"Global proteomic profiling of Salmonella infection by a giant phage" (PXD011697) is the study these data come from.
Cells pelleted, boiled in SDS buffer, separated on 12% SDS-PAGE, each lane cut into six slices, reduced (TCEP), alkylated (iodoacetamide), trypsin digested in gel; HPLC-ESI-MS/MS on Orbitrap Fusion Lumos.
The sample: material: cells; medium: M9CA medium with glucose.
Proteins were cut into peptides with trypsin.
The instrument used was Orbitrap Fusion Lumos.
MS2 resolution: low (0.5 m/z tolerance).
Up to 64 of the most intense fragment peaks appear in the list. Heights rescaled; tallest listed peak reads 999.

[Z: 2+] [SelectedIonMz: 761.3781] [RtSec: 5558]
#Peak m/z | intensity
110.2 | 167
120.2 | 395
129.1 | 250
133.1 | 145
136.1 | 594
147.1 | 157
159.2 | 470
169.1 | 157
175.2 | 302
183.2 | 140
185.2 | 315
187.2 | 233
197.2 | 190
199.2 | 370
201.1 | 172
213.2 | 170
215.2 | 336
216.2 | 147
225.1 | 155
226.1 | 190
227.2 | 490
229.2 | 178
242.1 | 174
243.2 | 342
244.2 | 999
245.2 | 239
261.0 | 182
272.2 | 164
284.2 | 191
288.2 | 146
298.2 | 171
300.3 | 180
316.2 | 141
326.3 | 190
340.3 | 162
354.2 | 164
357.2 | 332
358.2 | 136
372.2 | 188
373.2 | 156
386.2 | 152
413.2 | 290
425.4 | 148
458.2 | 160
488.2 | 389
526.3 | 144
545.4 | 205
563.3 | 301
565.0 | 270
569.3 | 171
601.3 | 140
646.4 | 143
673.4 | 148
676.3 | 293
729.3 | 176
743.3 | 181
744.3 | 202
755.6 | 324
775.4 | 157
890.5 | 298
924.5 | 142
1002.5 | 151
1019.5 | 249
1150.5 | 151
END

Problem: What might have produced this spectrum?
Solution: ELEMEDVISSLTR (confidence 99%)

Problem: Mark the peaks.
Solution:
* 175.2 = y1
* 563.3 = y5
* 676.3 = y6
* 775.4 = y7
* 890.5 = y8
* 1019.5 = y9
* 1150.5 = y10
* 243.2 = b2
* 372.2 = b3
* 1002.5 = y9-NH3
* 225.1 = b2-H2O
* 354.2 = b3-H2O
* 729.3 = b6-H2O
* 215.2 = a2

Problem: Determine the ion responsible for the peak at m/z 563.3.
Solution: The peak at m/z 563.3 comes from y5, that is, the last 5 residues (SSLTR), charge 1+.

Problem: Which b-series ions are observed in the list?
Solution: b2 and b3.